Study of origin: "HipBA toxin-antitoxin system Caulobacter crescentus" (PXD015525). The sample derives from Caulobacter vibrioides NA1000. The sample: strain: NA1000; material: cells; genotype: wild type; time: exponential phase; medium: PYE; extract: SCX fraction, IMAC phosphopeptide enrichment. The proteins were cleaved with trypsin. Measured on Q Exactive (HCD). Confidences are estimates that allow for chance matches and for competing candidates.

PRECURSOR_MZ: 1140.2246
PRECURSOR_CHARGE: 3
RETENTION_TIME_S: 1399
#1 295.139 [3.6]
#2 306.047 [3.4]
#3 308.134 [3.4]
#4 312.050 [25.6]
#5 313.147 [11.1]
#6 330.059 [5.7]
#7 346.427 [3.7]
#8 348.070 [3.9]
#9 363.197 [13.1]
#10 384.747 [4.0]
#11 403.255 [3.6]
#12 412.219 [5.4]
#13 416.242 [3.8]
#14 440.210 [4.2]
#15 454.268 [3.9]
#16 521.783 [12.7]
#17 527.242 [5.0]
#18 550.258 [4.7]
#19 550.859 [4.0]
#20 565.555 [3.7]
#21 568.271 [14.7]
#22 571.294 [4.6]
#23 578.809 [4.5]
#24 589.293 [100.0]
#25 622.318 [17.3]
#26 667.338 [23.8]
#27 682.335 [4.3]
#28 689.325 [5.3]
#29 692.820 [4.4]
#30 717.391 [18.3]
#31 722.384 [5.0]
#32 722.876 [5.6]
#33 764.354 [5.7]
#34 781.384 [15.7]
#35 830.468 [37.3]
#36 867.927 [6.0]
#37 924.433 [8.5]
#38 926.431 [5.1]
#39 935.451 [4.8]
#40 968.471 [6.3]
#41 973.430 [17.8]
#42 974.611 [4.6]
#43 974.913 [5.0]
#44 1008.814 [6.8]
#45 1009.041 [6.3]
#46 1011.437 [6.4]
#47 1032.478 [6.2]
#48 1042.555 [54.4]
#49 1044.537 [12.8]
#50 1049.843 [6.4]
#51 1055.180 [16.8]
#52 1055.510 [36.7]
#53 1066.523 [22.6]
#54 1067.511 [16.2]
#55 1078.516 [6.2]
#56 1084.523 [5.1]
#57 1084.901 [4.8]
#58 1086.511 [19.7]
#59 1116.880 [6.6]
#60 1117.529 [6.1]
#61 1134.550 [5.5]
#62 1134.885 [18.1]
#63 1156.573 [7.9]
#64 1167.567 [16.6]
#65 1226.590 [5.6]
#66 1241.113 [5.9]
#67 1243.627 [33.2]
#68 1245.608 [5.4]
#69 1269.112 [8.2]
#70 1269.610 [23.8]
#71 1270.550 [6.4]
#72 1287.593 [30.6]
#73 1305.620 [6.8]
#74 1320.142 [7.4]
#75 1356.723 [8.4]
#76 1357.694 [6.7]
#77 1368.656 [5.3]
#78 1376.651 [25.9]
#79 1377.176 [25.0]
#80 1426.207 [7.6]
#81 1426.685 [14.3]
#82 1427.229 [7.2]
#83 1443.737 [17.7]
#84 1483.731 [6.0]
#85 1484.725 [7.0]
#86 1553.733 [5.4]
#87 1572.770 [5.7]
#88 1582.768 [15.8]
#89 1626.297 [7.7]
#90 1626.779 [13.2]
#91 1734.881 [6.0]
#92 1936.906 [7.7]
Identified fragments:
363.197  y3 +TSR
589.293  y5 +PE
717.391  y6 +K
830.468  y7 +L
1042.555  y9 +PD
521.783  y9^2+
1156.573  y10 +N
578.809  y10^2+
1243.627  y11 +S
622.318  y11^2+
1356.723  y12 +I
1443.737  y13 +S
722.384  y13^2+
1734.881  y15 +YQ
867.927  y15^2+
968.471  y17^2+ +SN
1066.523  y19^2+ +PV
1269.112  y23^2+
1376.651  y25^2+ +NT
1426.207  y26^2+ +V
1055.180  y29^3+ +PSQ
440.210  b5
568.271  b6 +Q
667.338  b7 +V
781.384  b8 +N
1086.511  b11 +TGF
1287.593  b13 +SN
1483.731  b15 +PV
571.294  y5-H2O
1226.590  y11-NH3
550.258  b6-H2O
764.354  b8-NH3
1269.610  b13-H2O
1270.550  b13-NH3
1553.733  b16-NH3
412.219  a5
1134.550  p-NH3^3+
454.268  internal PDLK
689.325  internal PVSNYQ
1055.510  y29^3+ 13C
1134.885  p-NH3^3+ 13C
1484.725  b15 13C
Best candidate: APSPSQVNTGFSNPVSNYQSISNPDLKPETSR
Estimated probability: 99%
Next best: none close
PTMs: none
Mass error: +2.4 ppm
Bonds covered: 19 of 31
Protein: TonB-dependent outer membrane channel HutA (hutA, A0A0H3CA06)
Neutral mass: 3417.652 Da
Residues whose order the peaks leave open: A1-S3, P4-S5, G10-F11, S12-N13, P14-V15, S16-N17, Y18-Q19, P24-D25, P28-E29, T30-R32